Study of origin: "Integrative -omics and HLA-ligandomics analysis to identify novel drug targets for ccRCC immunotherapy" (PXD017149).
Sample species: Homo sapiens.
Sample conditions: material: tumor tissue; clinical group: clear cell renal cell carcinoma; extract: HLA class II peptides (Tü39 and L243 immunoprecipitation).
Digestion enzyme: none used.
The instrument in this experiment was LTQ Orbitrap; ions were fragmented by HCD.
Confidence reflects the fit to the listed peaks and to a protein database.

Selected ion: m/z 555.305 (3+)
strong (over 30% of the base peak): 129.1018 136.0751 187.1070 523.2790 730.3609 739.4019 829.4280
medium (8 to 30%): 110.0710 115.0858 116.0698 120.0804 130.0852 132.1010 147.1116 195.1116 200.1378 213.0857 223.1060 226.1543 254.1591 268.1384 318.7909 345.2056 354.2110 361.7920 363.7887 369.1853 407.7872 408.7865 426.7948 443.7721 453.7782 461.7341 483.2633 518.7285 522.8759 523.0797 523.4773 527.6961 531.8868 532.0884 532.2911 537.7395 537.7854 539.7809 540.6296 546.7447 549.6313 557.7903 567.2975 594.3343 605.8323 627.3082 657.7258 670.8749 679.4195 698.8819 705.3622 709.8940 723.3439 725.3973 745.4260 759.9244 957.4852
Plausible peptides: {"[-17.0265]-QRTPKIQVYSRHPA": "99%"}
Matched intensity: 35%; Cleavages seen: 9 of 13; Neutral mass: 1662.893 Da; Stretches of unproven order: Q1-R2, P4-K5, S10-R11, P13-A14
Peaks accounted for: {"y2": 187.1070, "y6": 730.3609, "b12 2+": 739.4019, "y7": 829.4280, "Y immonium": 136.0751, "H immonium": 110.0710, "precursor-NH3 3+": 549.6313, "b5": 594.3343, "b11 2+": 670.8749, "y8": 957.4852, "y5": 567.2975, "b6-H2O 2+": 345.2056, "b6 2+": 354.2110, "b2": 268.1384, "b3": 369.1853, "y12 2+": 698.8819}